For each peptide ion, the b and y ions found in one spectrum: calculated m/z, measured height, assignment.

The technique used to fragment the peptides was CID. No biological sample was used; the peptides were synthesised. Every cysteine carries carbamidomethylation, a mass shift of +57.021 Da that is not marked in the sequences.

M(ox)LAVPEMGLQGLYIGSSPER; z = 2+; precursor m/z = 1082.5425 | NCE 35
- 304.1616 <1> [y(2)]
- 332.1638 <6> [b(3)]
- 401.2143 <3> [y(3)]
- 431.2323 <13> [b(4)]
- 488.2463 <3> [y(4)]
- 528.2850 <2> [b(5)]
- 539.7800 <1> [y(10)²⁺]
- 575.2784 <2> [y(5)]
- 603.8093 <1> [y(11)²⁺]
- 632.2998 <21> [y(6)]
- 657.3276 <1> [b(6)]
- 688.8621 <1> [y(13)²⁺]
- 745.3839 <12> [y(7)]
- 754.3823 <1> [y(14)²⁺]
- 788.3681 <5> [b(7)]
- 818.9036 <2> [y(15)²⁺]
- 845.3896 <2> [b(8)]
- 867.4300 <34> [y(16)²⁺]
- 908.4472 <18> [y(8)]
- 916.9642 <8> [y(17)²⁺]
- 952.4827 <2> [y(18)²⁺]
- 958.4736 <9> [b(9)]
- 1009.0248 <1> [y(19)²⁺]
- 1021.5313 <5> [y(9)]
- 1078.5527 <1> [y(10)]
- 1086.5322 <1> [b(10)]
- 1143.5537 <3> [b(11)]
- 1206.6113 <9> [y(11)]
- 1256.6377 <10> [b(12)]
- 1319.6954 <3> [y(12)]
- 1376.7168 <14> [y(13)]
- 1419.7010 <7> [b(13)]
- 1507.7573 <7> [y(14)]
- 1532.7852 <13> [b(14)]
- 1589.8066 <3> [b(15)]
- 1636.7999 <2> [y(15)]
- 1676.8386 <3> [b(16)]
- 1733.8527 <100> [y(16)]
- 1763.8706 <2> [b(17)]
- 1832.9211 <5> [y(17)]
- 1903.9583 <1> [y(18)]
- 1989.9661 <4> [b(19)]

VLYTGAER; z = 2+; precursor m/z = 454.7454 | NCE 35
- 175.1190 <1> [y(1)]
- 213.1598 <28> [b(2)]
- 267.1375 <1> [y(5)²⁺]
- 304.1616 <1> [y(2)]
- 348.6692 <7> [y(6)²⁺]
- 375.1987 <2> [y(3)]
- 376.2231 <9> [b(3)]
- 405.2112 <1> [y(7)²⁺]
- 432.2201 <14> [y(4)]
- 477.2708 <6> [b(4)]
- 533.2678 <18> [y(5)]
- 534.2922 <5> [b(5)]
- 605.3293 <1> [b(6)]
- 696.3311 <100> [y(6)]
- 734.3719 <1> [b(7)]
- 809.4152 <3> [y(7)]

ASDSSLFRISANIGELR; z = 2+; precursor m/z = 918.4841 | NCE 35
- 274.1034 <1> [b(3)]
- 288.2030 <6> [y(2)]
- 361.1354 <1> [b(4)]
- 417.2456 <1> [y(3)]
- 430.2352 <1> [y(8)²⁺]
- 448.1674 <1> [b(5)]
- 474.2671 <2> [y(4)]
- 489.2562 <1> [b(9)²⁺]
- 561.2515 <1> [b(6)]
- 564.8278 <1> [y(10)²⁺]
- 568.2908 <1> [b(11)²⁺]
- 587.3511 <2> [y(5)]
- 625.3122 <1> [b(12)²⁺]
- 638.3621 <2> [y(11)²⁺]
- 681.8542 <1> [b(13)²⁺]
- 694.9041 <2> [y(12)²⁺]
- 701.3940 <2> [y(6)]
- 708.3199 <1> [b(7)]
- 710.3650 <1> [b(14)²⁺]
- 738.4201 <2> [y(13)²⁺]
- 772.4312 <7> [y(7)]
- 774.8863 <1> [b(15)²⁺]
- 781.9361 <100> [y(14)²⁺]
- 831.4283 <1> [b(16)²⁺]
- 839.4496 <5> [y(15)²⁺]
- 859.4632 <11> [y(8)]
- 864.4210 <5> [b(8)]
- 882.9656 <1> [y(16)²⁺]
- 972.5472 <8> [y(9)]
- 977.5051 <2> [b(9)]
- 1064.5371 <1> [b(10)]
- 1128.6484 <1> [y(10)]
- 1135.5742 <1> [b(11)]
- 1249.6172 <3> [b(12)]
- 1275.7168 <4> [y(11)]
- 1362.7012 <3> [b(13)]
- 1388.8009 <1> [y(12)]
- 1419.7227 <2> [b(14)]
- 1475.8329 <1> [y(13)]
- 1548.7653 <15> [b(15)]
- 1562.8649 <1> [y(14)]
- 1661.8494 <4> [b(16)]
- 1677.8918 <1> [y(15)]

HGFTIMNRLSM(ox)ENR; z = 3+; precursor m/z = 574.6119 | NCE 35
- 175.1190 <3> [y(1)]
- 195.0876 <11> [b(2)]
- 222.1055 <1> [b(4)²⁺]
- 283.1236 <1> [y(4)²⁺]
- 289.1619 <14> [y(2)]
- 342.1561 <5> [b(3)]
- 344.1678 <1> [b(6)²⁺]
- 383.1816 <3> [y(6)²⁺]
- 401.1892 <2> [b(7)²⁺]
- 418.2045 <2> [y(3)]
- 443.2037 <4> [b(4)]
- 461.2322 <9> [y(7)²⁺]
- 479.2398 <5> [b(8)²⁺]
- 518.2537 <2> [y(8)²⁺]
- 535.7819 <5> [b(9)²⁺]
- 556.2878 <29> [b(5)]
- 565.2399 <30> [y(4)]
- 579.2979 <1> [b(10)²⁺]
- 583.7739 <3> [y(9)²⁺]
- 640.3159 <9> [y(10)²⁺]
- 652.2719 <3> [y(5)]
- 652.8156 <3> [b(11)²⁺]
- 687.3283 <4> [b(6)]
- 690.8398 <17> [y(11)²⁺]
- 717.3369 <21> [b(12)²⁺]
- 764.3740 <57> [y(12)²⁺]
- 765.3560 <15> [y(6)]
- 774.3583 <6> [b(13)²⁺]
- 792.8847 <100> [y(13)²⁺]
- 801.3712 <1> [b(7)]
- 921.4571 <1> [y(7)]
- 957.4724 <1> [b(8)]
- 1035.5000 <1> [y(8)]
- 1070.5564 <1> [b(9)]
- 1157.5884 <1> [b(10)]
- 1279.6245 <1> [y(10)]
- 1304.6238 <1> [b(11)]

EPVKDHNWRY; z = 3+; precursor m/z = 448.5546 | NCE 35
- 182.0812 <4> [y(1)]
- 227.1026 <1> [b(2)]
- 262.6344 <1> [y(3)²⁺]
- 285.1501 <1> [b(5)²⁺]
- 319.6559 <24> [y(4)²⁺]
- 326.1711 <1> [b(3)]
- 338.1823 <6> [y(2)]
- 353.6796 <5> [b(6)²⁺]
- 388.1854 <100> [y(5)²⁺]
- 410.7010 <3> [b(7)²⁺]
- 445.6988 <18> [y(6)²⁺]
- 454.2660 <1> [b(4)]
- 503.7407 <1> [b(8)²⁺]
- 509.7463 <54> [y(7)²⁺]
- 524.2616 <37> [y(3)]
- 559.2805 <23> [y(8)²⁺]
- 569.2930 <1> [b(5)]
- 581.7913 <20> [b(9)²⁺]
- 607.8069 <3> [y(9)²⁺]
- 638.3045 <48> [y(4)]
- 706.3519 <1> [b(6)]
- 775.3634 <1> [y(5)]
- 820.3948 <1> [b(7)]
- 890.3904 <1> [y(6)]

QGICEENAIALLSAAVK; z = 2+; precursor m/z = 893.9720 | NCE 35
- 299.1714 <2> [b(3)]
- 317.2183 <1> [y(3)]
- 388.2554 <2> [y(4)]
- 443.2920 <1> [y(9)²⁺]
- 459.2020 <1> [b(4)]
- 475.2875 <10> [y(5)]
- 588.2446 <10> [b(5)]
- 588.3715 <10> [y(6)]
- 600.3533 <2> [y(12)²⁺]
- 701.4556 <11> [y(7)]
- 717.2872 <3> [b(6)]
- 744.8900 <2> [y(14)²⁺]
- 772.4927 <27> [y(8)]
- 801.4320 <2> [y(15)²⁺]
- 831.3301 <1> [b(7)]
- 885.5768 <100> [y(9)]
- 902.3672 <1> [b(8)]
- 956.6139 <9> [y(10)]
- 1015.4513 <3> [b(9)]
- 1070.6569 <14> [y(11)]
- 1086.4884 <2> [b(10)]
- 1199.5725 <13> [b(11)]
- 1199.6995 <13> [y(12)]
- 1312.6566 <2> [b(12)]
- 1328.7421 <6> [y(13)]
- 1399.6886 <1> [b(13)]
- 1470.7257 <1> [b(14)]
- 1488.7727 <8> [y(14)]
- 1541.7628 <1> [b(15)]
- 1601.8567 <1> [y(15)]
- 1640.8312 <1> [b(16)]
- 1658.8782 <1> [y(16)]

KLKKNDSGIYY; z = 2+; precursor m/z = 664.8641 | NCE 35
- 242.1863 <2> [b(2)]
- 345.1445 <23> [y(2)]
- 370.2813 <3> [b(3)]
- 436.2534 <6> [b(8)²⁺]
- 458.2286 <1> [y(3)]
- 480.2271 <1> [y(8)²⁺]
- 492.7955 <19> [b(9)²⁺]
- 498.3762 <3> [b(4)]
- 515.2500 <1> [y(4)]
- 544.2745 <1> [y(9)²⁺]
- 574.3271 <100> [b(10)²⁺]
- 600.8166 <9> [y(10)²⁺]
- 602.2820 <4> [y(5)]
- 612.4191 <1> [b(5)]
- 717.3090 <1> [y(6)]
- 727.4461 <11> [b(6)]
- 814.4781 <2> [b(7)]
- 831.3519 <1> [y(7)]
- 871.4996 <3> [b(8)]
- 959.4469 <6> [y(8)]
- 984.5837 <35> [b(9)]
- 1087.5419 <5> [y(9)]
- 1147.6470 <1> [b(10)]
- 1200.6259 <4> [y(10)]

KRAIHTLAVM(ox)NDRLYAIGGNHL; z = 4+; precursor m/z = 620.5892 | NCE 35
- 235.1659 <1> [b(4)²⁺]
- 236.4819 <1> [b(6)³⁺]
- 249.1270 <1> [y(5)²⁺]
- 269.1608 <3> [y(2)]
- 274.1766 <1> [b(7)³⁺]
- 285.2033 <1> [b(2)]
- 305.6690 <2> [y(6)²⁺]
- 341.1876 <1> [y(7)²⁺]
- 354.2192 <5> [b(6)²⁺]
- 356.2405 <1> [b(3)]
- 383.2037 <1> [y(3)]
- 422.7192 <1> [y(8)²⁺]
- 440.2252 <3> [y(4)]
- 448.2336 <1> [y(12)³⁺]
- 456.2469 <1> [b(12)³⁺]
- 469.3245 <2> [b(4)]
- 479.2613 <2> [y(9)²⁺]
- 495.8140 <9> [b(9)²⁺]
- 497.2454 <18> [y(13)³⁺]
- 497.2467 <18> [y(5)]
- 508.2805 <3> [b(13)³⁺]
- 530.2682 <2> [y(14)³⁺]
- 557.3118 <5> [y(10)²⁺]
- 569.3317 <4> [b(10)²⁺]
- 591.6419 <9> [y(16)³⁺]
- 600.3297 <100> [b(15)³⁺]
- 606.3834 <11> [b(5)]
- 610.3307 <6> [y(6)]
- 614.8253 <1> [y(11)²⁺]
- 624.0087 <11> [b(16)³⁺]
- 625.3245 <9> [y(17)³⁺]
- 626.3531 <1> [b(11)²⁺]
- 661.7034 <2> [b(17)³⁺]
- 671.0108 <1> [y(18)³⁺]
- 671.8467 <4> [y(12)²⁺]
- 680.7106 <3> [b(18)³⁺]
- 681.3679 <12> [y(7)]
- 683.8666 <6> [b(12)²⁺]
- 699.7177 <3> [b(19)³⁺]
- 707.4311 <2> [b(6)]
- 732.3845 <7> [y(20)³⁺]
- 737.7320 <3> [b(20)³⁺]
- 745.3644 <18> [y(13)²⁺]
- 761.9172 <2> [b(13)²⁺]
- 783.4183 <3> [b(21)³⁺]
- 784.4182 <6> [y(21)³⁺]
- 794.8987 <19> [y(14)²⁺]
- 818.4592 <6> [b(14)²⁺]
- 820.5152 <2> [b(7)]
- 830.4172 <44> [y(15)²⁺]
- 844.4312 <2> [y(8)]
- 886.9592 <16> [y(16)²⁺]
- 891.5523 <4> [b(8)]
- 899.9909 <3> [b(15)²⁺]
- 935.5095 <19> [b(16)²⁺]
- 937.4831 <10> [y(17)²⁺]
- 957.5153 <1> [y(9)]
- 990.6207 <1> [b(9)]
- 992.0515 <1> [b(17)²⁺]
- 1006.0125 <1> [y(18)²⁺]
- 1020.5622 <1> [b(18)²⁺]
- 1049.0729 <2> [b(19)²⁺]
- 1062.5546 <1> [y(19)²⁺]
- 1106.0944 <1> [b(20)²⁺]
- 1113.6163 <1> [y(10)]
- 1137.6561 <1> [b(10)]
- 1174.6239 <1> [b(21)²⁺]
- 1228.6433 <1> [y(11)]
- 1251.6991 <1> [b(11)]
- 1342.6863 <1> [y(12)]
- 1366.7260 <1> [b(12)]
- 1489.7217 <1> [y(13)]
- 1588.7900 <1> [y(14)]

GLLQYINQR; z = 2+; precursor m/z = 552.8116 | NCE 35
- 171.1128 <4> [b(2)]
- 175.1190 <4> [y(1)]
- 265.6559 <1> [y(4)²⁺]
- 284.1969 <22> [b(3)]
- 303.1775 <13> [y(2)]
- 411.2169 <23> [y(6)²⁺]
- 412.2554 <24> [b(4)]
- 417.2205 <89> [y(3)]
- 467.7589 <84> [y(7)²⁺]
- 524.3009 <6> [y(8)²⁺]
- 530.3045 <71> [y(4)]
- 575.3188 <32> [b(5)]
- 688.4028 <56> [b(6)]
- 693.3679 <100> [y(5)]
- 802.4457 <8> [b(7)]
- 821.4265 <45> [y(6)]
- 930.5043 <8> [b(8)]
- 934.5105 <6> [y(7)]

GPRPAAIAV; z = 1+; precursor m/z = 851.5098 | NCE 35
- 302.2074 <1> [y(3)]
- 311.1826 <73> [b(3)]
- 373.2445 <2> [y(4)]
- 408.2354 <2> [b(4)]
- 444.2816 <1> [y(5)]
- 479.2725 <10> [b(5)]
- 541.3344 <49> [y(6)]
- 550.3096 <22> [b(6)]
- 663.3937 <33> [b(7)]
- 697.4355 <85> [y(7)]
- 734.4308 <100> [b(8)]
- 794.4883 <14> [y(8)]

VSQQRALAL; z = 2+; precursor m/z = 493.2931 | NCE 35
- 187.1077 <2> [b(2)]
- 203.1390 <38> [y(2)]
- 272.1843 <1> [y(5)²⁺]
- 300.1666 <1> [b(5)²⁺]
- 315.1663 <1> [b(3)]
- 316.2231 <3> [y(3)]
- 335.6852 <3> [b(6)²⁺]
- 387.2602 <4> [y(4)]
- 392.2272 <18> [b(7)²⁺]
- 400.2429 <23> [y(7)²⁺]
- 427.7458 <97> [b(8)²⁺]
- 443.2249 <4> [b(4)]
- 443.7589 <10> [y(8)²⁺]
- 543.3613 <10> [y(5)]
- 599.3260 <13> [b(5)]
- 670.3631 <19> [b(6)]
- 671.4199 <15> [y(6)]
- 783.4471 <100> [b(7)]
- 799.4785 <11> [y(7)]
- 854.4843 <24> [b(8)]
- 886.5105 <4> [y(8)]